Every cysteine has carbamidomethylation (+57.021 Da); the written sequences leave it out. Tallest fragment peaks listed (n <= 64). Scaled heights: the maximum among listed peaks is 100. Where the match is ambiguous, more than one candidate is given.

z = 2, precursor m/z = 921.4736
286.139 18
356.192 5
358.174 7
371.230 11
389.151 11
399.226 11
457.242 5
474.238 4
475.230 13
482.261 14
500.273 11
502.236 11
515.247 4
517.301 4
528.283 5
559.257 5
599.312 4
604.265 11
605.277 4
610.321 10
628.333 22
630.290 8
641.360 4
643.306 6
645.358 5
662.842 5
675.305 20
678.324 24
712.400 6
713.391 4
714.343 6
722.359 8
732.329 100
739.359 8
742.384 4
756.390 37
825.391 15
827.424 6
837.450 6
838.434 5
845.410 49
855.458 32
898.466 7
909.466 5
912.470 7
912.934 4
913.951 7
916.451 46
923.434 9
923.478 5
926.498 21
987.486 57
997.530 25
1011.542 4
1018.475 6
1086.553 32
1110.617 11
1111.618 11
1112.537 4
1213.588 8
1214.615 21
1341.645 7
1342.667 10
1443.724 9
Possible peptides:
1. VDAITQQVAALGAEDANR, 0.99
PTMs: none
Molecular formula: C76H128N24O29
Mass error: +2.6 ppm
Explained intensity: 77%
Backbone bonds with an ion: 12 of 17
Residues whose order the peaks leave open: V1-A3, D15-R18
Peak labels:
286.139 18 b3
356.192 5 int QQV
358.174 7 int TQQ
371.230 11 a4
389.151 11 ?
399.226 11 b4
457.242 5 int TQQV
474.238 4 ?
475.230 13 y4
482.261 14 b5-H2O
500.273 11 b5
502.236 11 ?
515.247 4 ?
517.301 4 ?
528.283 5 ?
559.257 5 ?
599.312 4 ?
604.265 11 y5
605.277 4 ?
610.321 10 b6-H2O
628.333 22 b6
630.290 8 ?
641.360 4 ?
643.306 6 ?
645.358 5 ?
662.842 5 y13-H2O++
675.305 20 y6
678.324 24 ?
712.400 6 ?
713.391 4 ?
714.343 6 ?
722.359 8 y14++
732.329 100 y7
739.359 8 b7-NH3
742.384 4 ?
756.390 37 b7
825.391 15 ?
827.424 6 ?
837.450 6 b8-H2O
838.434 5 b8-NH3
845.410 49 y8
855.458 32 b8
898.466 7 ?
909.466 5 b9-NH3
912.470 7 parent-H2O++
912.934 4 ?
913.951 7 ?
916.451 46 y9
923.434 9 ?
923.478 5 ?
926.498 21 b9
987.486 57 y10
997.530 25 b10
1011.542 4 ?
1018.475 6 ?
1086.553 32 y11
1110.617 11 b11
1111.618 11 b11 isotope
1112.537 4 ?
1213.588 8 ?
1214.615 21 y12
1341.645 7 ?
1342.667 10 y13
1443.724 9 y14

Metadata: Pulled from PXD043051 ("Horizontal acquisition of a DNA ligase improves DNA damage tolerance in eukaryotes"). The sample was sourced from Adineta vaga. Experimental condition: material: whole animal soluble protein extract. Proteins were digested with trypsin. What were the spectra measured on? timsTOF Pro.